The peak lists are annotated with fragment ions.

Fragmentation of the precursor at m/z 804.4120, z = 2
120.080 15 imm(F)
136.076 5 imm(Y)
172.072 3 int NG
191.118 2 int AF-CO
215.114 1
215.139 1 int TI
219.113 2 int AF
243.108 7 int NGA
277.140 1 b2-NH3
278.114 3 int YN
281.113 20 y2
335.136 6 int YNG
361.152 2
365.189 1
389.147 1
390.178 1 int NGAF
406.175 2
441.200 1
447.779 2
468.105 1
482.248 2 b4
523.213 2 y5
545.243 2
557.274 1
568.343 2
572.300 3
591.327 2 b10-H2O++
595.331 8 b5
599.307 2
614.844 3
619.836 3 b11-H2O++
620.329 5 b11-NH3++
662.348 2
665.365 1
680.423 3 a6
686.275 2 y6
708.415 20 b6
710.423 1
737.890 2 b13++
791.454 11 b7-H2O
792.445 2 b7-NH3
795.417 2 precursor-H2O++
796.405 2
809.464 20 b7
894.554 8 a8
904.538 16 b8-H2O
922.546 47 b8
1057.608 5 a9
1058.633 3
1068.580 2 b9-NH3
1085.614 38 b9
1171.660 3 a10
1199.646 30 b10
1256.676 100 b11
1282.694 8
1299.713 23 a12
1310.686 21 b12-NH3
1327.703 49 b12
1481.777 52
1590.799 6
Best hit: HRSTIITLYNGAFD (99%)
Chemical formula: C72H110N20O22; Calculated mass: 1606.8104 Da; Matched intensity: 83%; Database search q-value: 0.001; Source protein: Equilibrative nucleobase transporter 1 (SLC43A3, Q8NBI5); Location: 154-167; Organism: Homo sapiens; Neutral mass: 1606.809 Da

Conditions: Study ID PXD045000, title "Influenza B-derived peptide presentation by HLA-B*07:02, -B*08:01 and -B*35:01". The origin of the sample is Homo sapiens. Sample details: strain: C1R.B*07:02; material: B-lymphoblastoid cells; genotype: transfected with HLA-B*07:02; treatment: uninfected; extract: HLA class I peptides immunopurified with W6/32 antibody; fraction: pool 5. Protease: none. Acquisition was done on Q Exactive.